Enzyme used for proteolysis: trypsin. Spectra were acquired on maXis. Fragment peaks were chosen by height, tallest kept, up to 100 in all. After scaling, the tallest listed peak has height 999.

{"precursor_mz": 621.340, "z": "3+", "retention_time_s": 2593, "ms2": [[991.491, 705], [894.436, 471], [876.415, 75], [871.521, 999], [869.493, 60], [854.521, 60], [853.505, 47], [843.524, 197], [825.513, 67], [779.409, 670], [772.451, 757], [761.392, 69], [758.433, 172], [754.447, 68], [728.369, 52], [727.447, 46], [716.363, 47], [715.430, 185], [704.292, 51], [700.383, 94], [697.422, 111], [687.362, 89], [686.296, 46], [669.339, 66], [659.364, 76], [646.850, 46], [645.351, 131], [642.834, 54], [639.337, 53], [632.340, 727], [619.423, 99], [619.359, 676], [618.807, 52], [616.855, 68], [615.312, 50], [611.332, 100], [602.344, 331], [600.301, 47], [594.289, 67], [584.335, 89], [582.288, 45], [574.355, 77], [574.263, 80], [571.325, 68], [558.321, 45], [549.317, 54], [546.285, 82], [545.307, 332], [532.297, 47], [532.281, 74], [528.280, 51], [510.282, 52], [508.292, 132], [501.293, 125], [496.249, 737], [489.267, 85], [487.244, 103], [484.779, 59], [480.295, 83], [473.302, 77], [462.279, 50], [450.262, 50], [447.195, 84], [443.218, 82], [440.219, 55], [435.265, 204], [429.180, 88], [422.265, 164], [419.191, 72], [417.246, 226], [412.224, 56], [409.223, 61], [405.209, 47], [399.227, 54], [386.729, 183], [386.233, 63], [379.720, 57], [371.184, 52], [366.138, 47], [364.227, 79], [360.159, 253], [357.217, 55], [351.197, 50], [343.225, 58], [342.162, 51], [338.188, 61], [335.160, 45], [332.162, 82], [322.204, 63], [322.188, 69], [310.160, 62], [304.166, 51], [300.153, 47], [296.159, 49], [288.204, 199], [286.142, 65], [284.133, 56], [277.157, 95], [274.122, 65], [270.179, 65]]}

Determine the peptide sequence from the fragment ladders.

In neutral form, the 3+ precursor at m/z 621.340 has a mass of 1860.998 Da.

y ladder, starting at 19.018 for water plus a proton, read from the C-terminus:
y2 288.204: +269.186 = a gap that fits L/I + R (order open)
y3 417.246: +129.042 = E
y4 545.307: +128.061 = Q
y5 632.340: +87.033 = S
y6 779.409: +147.069 = F
y7 894.436: +115.027 = D
y8 991.491: +97.055 = P
Remainder from the last y ion to MH+: 870.51 = an unresolved gap

In the b series, reading runs from the N-terminus and begins at a proton (1.007):
b ion 501.293: +500.286 = an unresolved gap
b ion 602.344: +101.051 = T
b ion 715.430: +113.086 = L/I
b ion 772.451: +57.021 = G
b ion 871.521: +99.070 = V

Together the steps give {500.286}TLGVPDFSQE{269.186}, with each open stretch written as its mass. I and L are not distinguished.

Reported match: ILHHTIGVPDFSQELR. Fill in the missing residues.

- ILHH: calculated 500.286, observed 500.286
- LR: calculated 269.185, observed 269.186
Whole peptide: calculated 1860.985 Da, measured 1860.998.

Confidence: 99%
Ion assignments: 288.204 [y2] | 417.246 [y3] | 545.307 [y4] | 632.340 [y5] | 779.409 [y6] | 894.436 [y7] | 991.491 [y8] | 496.249 [y8^2] | 501.293 [b4] | 602.344 [b5] | 715.430 [b6] | 772.451 [b7] | 386.729 [b7^2] | 871.521 [b8] | 528.280 [y4-17] | 615.312 [y5-17] | 761.392 [y6-18] | 487.244 [y8-18^2] | 584.335 [b5-18] | 697.422 [b6-18] | 754.447 [b7-18] | 853.505 [b8-18] | 473.302 [a4] | 843.524 [a8] | 360.159 [PDF internal] | 409.223 [HTIG internal] | 704.292 [PDFSQE internal]